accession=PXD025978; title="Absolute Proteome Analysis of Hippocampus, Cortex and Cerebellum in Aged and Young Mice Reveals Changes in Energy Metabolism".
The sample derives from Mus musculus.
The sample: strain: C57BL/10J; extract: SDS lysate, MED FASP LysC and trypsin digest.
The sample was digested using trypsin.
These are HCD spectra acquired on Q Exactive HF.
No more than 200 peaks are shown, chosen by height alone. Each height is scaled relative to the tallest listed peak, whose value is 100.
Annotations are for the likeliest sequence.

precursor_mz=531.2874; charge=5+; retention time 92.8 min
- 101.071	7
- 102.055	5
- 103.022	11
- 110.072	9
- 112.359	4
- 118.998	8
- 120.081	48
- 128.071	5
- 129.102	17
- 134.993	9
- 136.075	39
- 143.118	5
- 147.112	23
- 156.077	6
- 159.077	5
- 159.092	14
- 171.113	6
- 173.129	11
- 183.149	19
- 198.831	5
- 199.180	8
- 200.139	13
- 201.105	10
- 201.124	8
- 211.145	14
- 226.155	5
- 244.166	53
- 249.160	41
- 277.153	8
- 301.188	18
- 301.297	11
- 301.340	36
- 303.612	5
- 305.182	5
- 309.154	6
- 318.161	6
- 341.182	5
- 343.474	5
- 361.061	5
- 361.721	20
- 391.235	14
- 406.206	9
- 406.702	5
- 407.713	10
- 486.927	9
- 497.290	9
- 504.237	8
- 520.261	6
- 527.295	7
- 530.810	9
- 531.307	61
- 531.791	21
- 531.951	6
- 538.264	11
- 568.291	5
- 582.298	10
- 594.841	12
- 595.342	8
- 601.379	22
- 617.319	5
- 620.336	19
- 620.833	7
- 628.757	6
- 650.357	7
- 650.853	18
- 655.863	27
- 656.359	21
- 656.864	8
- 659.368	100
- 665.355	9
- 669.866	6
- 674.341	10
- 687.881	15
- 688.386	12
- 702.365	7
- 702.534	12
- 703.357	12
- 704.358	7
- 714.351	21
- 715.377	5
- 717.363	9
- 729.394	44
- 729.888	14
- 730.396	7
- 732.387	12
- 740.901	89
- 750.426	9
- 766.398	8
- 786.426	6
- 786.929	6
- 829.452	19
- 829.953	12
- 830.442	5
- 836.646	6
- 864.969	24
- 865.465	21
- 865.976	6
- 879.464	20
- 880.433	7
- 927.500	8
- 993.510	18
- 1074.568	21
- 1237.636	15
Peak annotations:
m/z 147.112: y1
m/z 497.290: y4
m/z 527.295: y9++
m/z 620.336: y10++
m/z 655.863: y11++
m/z 729.394: y12++
m/z 829.452: y14++
m/z 864.969: y15++
m/z 714.351: b7
m/z 406.206: b8++
m/z 129.102: y1-H2O
m/z 582.298: b6-H2O
m/z 102.055: imm(E)
m/z 110.072: imm(H)
m/z 120.081: imm(F)
m/z 159.092: imm(W)
m/z 620.833: y10++ isotope
m/z 656.359: y11++ isotope
m/z 656.864: y11++ 2nd isotope
m/z 829.953: y14++ isotope
m/z 865.465: y15++ isotope
Sequence: GRPTSTNPIASIFAWTRGLEHRGK 0.90
Modifications: none
Chemical formula: C117H186N38O33
Calculated mass: 2651.4045 Da
Intensity explained: 25%
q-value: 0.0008
Source protein: Isocitrate dehydrogenase [NADP], mitochondrial (Idh2, P54071)
Position in protein: 361-384
Measured neutral mass: 2651.401 Da
Order not shown by the fragments: G1-N7, S11-I12, T16-E20, H21-G23